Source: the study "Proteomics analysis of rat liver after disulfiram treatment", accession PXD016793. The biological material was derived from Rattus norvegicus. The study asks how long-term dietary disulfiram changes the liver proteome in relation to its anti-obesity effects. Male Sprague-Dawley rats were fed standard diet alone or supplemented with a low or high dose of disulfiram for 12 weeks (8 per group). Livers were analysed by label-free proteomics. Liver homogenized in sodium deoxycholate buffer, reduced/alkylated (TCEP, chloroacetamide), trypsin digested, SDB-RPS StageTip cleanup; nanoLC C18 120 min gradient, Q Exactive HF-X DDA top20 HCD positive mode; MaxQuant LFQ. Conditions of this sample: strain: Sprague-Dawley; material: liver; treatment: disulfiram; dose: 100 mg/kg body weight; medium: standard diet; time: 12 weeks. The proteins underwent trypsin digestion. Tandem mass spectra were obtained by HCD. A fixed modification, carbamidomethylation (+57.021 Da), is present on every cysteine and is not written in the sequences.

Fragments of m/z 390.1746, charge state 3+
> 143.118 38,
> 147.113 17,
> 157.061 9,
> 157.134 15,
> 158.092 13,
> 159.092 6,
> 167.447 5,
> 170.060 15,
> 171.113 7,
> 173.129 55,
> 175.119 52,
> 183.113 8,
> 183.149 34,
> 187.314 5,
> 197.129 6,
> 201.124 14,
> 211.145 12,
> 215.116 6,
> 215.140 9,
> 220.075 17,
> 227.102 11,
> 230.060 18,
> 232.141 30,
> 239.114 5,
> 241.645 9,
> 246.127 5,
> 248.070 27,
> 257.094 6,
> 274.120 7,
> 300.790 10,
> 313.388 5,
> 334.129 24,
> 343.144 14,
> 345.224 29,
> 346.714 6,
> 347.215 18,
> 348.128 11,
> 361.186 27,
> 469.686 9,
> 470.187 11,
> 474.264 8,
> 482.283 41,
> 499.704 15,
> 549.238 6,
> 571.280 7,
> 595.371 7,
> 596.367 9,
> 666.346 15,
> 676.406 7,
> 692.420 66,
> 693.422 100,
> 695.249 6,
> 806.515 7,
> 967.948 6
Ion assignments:
- y1 +R, 175.119
- y2 +G, 232.141
- y3 +E, 361.186
- y4 +L, 474.264
- y8²⁺, 499.704
- y9²⁺ +V, 549.238
- b2 +AV, 171.113
- b6, 695.249
- y1-NH3, 158.092
- y2-NH3, 215.116
- a2, 143.118
- imm W, 159.092
Best hit: AVGWNELEGR + a calcium ion in place of two protons (+37.947 Da) (site open)
ID confidence: fairly high
Competing matches: none in contention
Protein match: Pterin-4-alpha-carbinolamine dehydratase (Pcbd1, P61459) | Position in protein: 22-31 | Protein's organism: Rattus norvegicus